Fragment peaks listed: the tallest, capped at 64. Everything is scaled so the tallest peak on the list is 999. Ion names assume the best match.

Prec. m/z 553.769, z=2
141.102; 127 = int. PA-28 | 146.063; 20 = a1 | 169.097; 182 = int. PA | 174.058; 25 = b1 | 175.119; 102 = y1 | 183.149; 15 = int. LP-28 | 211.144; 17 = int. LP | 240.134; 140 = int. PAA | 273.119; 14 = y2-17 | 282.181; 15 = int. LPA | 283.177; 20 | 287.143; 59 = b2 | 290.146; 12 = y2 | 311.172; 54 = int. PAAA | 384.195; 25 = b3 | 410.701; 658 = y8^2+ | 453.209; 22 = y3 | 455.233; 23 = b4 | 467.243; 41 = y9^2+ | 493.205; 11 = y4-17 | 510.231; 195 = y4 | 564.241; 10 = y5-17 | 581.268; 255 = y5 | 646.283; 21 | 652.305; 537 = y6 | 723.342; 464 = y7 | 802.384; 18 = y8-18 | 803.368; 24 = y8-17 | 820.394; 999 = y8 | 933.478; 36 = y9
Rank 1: (+42.01)-MLPAAAGYDR - almost certain
Mods: acetylation on the N-terminus; Chemical formula: C48H75N13O15S; Calculated mass: 1105.5226 Da; Explained intensity: 99%; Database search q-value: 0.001; Protein match: Proteasome subunit alpha (psmA1, A0A060HMB0); Location: 1-10; Order taken from the database: none

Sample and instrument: The sample: organism: Acanthamoeba castellanii; extract: acid-extracted histones. The digest was prepared with trypsin. MS/MS on Orbitrap Fusion Lumos, fragmentation by HCD.